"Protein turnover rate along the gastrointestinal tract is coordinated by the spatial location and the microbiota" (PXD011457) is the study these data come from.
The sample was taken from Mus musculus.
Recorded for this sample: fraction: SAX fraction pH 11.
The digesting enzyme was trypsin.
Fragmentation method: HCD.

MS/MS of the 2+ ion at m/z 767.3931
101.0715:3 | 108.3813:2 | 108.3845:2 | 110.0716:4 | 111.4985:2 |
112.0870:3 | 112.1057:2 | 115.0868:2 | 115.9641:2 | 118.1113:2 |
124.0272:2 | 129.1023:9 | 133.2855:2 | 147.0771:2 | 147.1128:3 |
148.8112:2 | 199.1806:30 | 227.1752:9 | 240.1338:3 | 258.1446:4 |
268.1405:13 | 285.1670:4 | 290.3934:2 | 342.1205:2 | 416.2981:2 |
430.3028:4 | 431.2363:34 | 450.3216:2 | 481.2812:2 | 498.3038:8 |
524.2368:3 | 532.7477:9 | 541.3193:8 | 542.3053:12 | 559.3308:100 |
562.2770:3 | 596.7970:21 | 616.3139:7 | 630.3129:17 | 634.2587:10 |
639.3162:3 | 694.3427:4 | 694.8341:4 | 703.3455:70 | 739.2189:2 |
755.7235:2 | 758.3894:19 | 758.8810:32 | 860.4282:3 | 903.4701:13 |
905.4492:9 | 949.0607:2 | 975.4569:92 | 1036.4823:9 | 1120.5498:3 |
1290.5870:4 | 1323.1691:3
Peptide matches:
1) IIDRSGSMDQRQK (99%)
Modified residues: none
Formula: C61H108N22O22S
Calculated mass: 1532.7729 Da
Precursor mass error: -0.8 ppm
Cleavages seen: 7 of 12
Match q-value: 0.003
From protein: 1-phosphatidylinositol 4,5-bisphosphate phosphodiesterase delta-1 (Plcd1, Q8R3B1)
Residues: 128-140
Precursor neutral mass: 1532.772 Da
Residues the ladder does not order: S5-M8, Q10-R11
Assigned peaks: 559.3308 [y4], 975.4569 [b9], 758.8810 [parent-NH3²⁺], 199.1806 [a2], 596.7970 [y10²⁺], 758.3894 [parent-H2O²⁺], 630.3129 [b11²⁺], 542.3053 [y4-NH3], 227.1752 [b2], 129.1023 [y1-H2O], 1036.4823 [y9], 498.3038 [b4], 541.3193 [y4-H2O], 258.1446 [y2-NH3], 285.1670 [internal-QR], 1290.5870 [y11-NH3], 694.3427 [b12²⁺], 147.1128 [y1], 101.0715 [Imm-Q], 860.4282 [b8], 112.0870 [Imm-R-NH3], 481.2812 [b4-NH3]